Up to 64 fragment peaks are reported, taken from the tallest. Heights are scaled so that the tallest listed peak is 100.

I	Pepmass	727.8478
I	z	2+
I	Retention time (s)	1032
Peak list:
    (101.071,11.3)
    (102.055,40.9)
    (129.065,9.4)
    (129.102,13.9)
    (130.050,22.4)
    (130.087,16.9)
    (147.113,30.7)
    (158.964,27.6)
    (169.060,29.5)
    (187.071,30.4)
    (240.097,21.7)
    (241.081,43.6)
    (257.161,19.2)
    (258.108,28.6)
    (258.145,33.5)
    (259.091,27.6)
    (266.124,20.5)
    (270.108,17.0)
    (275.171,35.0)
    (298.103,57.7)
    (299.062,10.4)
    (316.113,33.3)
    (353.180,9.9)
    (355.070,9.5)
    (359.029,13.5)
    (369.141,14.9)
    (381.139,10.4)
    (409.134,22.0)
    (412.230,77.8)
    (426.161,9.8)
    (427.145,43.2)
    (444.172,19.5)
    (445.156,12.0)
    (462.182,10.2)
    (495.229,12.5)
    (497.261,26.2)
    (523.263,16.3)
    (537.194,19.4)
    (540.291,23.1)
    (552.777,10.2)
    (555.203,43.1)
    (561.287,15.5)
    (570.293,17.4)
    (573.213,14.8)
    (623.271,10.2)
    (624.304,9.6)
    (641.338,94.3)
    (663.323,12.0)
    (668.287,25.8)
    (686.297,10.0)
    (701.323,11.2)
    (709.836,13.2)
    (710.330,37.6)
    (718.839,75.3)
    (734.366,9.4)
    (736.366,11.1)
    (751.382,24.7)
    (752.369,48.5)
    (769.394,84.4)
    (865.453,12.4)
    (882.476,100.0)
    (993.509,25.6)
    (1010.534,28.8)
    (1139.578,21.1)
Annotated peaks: 101.07 Imm-Q; 102.06 a1; 129.10 y1-H2O; 130.09 y1-NH3; 147.11 y1; 169.06 b2-H2O; 187.07 b2; 240.10 internal EQ-H2O; 241.08 internal EE-H2O; 257.16 y2-H2O; 258.11 internal EQ; 258.15 y2-NH3; 259.09 internal EE; 266.12 internal QH; 275.17 y2; 298.10 b3-H2O; 316.11 b3; 412.23 y3; 427.15 b4-H2O; 444.17 internal GEEQ; 445.16 b4; 495.23 internal QTQH; 497.26 y8-NH3++; 523.26 y4-NH3; 540.29 y4; 555.20 b5-H2O; 561.29 y9-H2O++; 570.29 y9++; 573.21 b5; 624.30 y5-NH3; 641.34 y5; 663.32 y11++; 668.29 b6-H2O; 686.30 b6; 718.84 p-H2O++; 751.38 y6-H2O; 752.37 y6-NH3; 769.39 y6; 865.45 y7-NH3; 882.48 y7; 993.51 y8-NH3; 1010.53 y8; 1139.58 y9
Interpretation: EGEEQLQTQHQK
Est. probability: 99%
Could also be: none close
Monoisotopic mass: 1453.6797 Da
Precursor mass error: +0.9 ppm
Bond coverage: 11 of 11
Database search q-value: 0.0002
Source protein: DNA-directed RNA polymerase II subunit RPB2 (POLR2B, P30876)
Location: 135-146
Neutral mass: 1453.681 Da

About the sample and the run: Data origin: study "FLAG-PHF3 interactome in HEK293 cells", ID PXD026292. The sample was prepared from Homo sapiens. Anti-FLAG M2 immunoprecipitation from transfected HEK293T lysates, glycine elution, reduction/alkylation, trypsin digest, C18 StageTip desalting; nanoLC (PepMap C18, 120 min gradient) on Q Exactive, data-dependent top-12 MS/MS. Sample details: strain: HEK293T; material: cells (anti-FLAG immunoprecipitate); time: 48 h after transfection. The protein sample was treated with trypsin for digestion. Instrument: Q Exactive; fragmentation: HCD.